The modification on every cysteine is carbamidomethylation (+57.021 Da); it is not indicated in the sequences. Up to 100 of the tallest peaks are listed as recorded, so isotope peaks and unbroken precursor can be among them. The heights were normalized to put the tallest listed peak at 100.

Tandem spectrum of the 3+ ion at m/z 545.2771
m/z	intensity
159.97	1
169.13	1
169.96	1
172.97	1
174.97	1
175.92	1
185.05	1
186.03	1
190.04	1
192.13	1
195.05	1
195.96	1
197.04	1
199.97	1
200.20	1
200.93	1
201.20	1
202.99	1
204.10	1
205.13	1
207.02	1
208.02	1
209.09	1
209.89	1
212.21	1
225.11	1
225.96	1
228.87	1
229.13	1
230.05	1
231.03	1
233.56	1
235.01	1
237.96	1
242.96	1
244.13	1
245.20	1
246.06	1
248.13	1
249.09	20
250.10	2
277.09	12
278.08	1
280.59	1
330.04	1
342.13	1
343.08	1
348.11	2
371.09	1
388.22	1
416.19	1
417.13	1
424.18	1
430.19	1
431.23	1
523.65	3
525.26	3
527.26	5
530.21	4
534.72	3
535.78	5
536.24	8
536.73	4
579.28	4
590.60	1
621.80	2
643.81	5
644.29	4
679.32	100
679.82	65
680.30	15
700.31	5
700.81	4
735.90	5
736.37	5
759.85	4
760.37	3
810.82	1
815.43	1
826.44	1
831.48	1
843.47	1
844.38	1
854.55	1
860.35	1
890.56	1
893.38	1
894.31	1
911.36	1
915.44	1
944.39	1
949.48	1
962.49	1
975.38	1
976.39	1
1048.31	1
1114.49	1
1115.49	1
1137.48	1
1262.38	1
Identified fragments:
* 249.09 = a2+
* 277.09 = b2+
* 348.11 = b3+
* 579.28 = y10++
* 643.81 = y11++
* 679.32 = y12++
* 735.90 = y13++
* 759.85 = b13++
Putative peptide: YLAEQNQQTEGKKP
Chance of being right: 90%
PTMs: none
Molecular formula: C70H112N20O25
Monoisotopic mass: 1632.8107 Da
Precursor mass error: -0.8 ppm
Bond coverage: 5 of 13
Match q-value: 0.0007
Source protein: Pilus assembly protein PilO (BAE27_14550, A0A1E7YUK2)
Protein positions: 199-212
Neutral mass: 1632.809 Da

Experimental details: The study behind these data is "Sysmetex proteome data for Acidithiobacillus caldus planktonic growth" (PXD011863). The origin of the sample is Acidithiobacillus caldus. Protease used: trypsin. Note that the instrument was LTQ Orbitrap Elite. MS2 resolution: low (0.5 m/z tolerance).